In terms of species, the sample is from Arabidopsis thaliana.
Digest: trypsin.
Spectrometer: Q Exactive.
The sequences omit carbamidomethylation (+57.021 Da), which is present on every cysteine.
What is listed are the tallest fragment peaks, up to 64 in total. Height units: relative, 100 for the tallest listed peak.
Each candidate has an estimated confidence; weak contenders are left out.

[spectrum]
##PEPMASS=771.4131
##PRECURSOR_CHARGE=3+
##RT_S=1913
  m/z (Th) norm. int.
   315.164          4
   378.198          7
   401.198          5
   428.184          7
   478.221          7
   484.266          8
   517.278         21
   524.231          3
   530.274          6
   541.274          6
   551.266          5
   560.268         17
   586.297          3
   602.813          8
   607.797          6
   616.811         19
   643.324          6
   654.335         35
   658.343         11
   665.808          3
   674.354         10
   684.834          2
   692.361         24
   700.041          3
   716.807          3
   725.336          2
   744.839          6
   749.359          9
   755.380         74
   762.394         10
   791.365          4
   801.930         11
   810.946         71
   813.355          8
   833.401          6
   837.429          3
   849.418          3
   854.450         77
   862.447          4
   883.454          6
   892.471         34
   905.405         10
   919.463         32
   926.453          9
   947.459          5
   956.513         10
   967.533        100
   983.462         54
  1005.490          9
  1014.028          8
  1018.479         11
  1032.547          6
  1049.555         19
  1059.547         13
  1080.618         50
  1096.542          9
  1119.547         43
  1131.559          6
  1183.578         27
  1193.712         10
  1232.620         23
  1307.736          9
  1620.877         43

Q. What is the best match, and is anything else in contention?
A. TLADKYPSENLLLVTHGEGVR
Reliability: very strong

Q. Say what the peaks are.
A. {"517.278": "y5", "654.335": "y6", "755.380": "y7", "378.198": "y7^2", "854.450": "y8", "967.533": "y9", "484.266": "y9^2", "1080.618": "y10", "1193.712": "y11", "1307.736": "y12", "1620.877": "y15", "810.946": "y15^2", "892.471": "y16^2", "956.513": "y17^2", "1014.028": "y18^2", "1049.555": "y19^2", "700.041": "y19^3", "401.198": "b4", "692.361": "b6", "1005.490": "b9", "1119.547": "b10", "560.268": "b10^2", "1232.620": "b11", "616.811": "b11^2", "837.429": "y8-NH3", "801.930": "y15-H2O^2", "883.454": "y16-H2O^2", "674.354": "b6-H2O", "551.266": "b10-H2O^2", "607.797": "b11-H2O^2", "315.164": "internal-ADK"}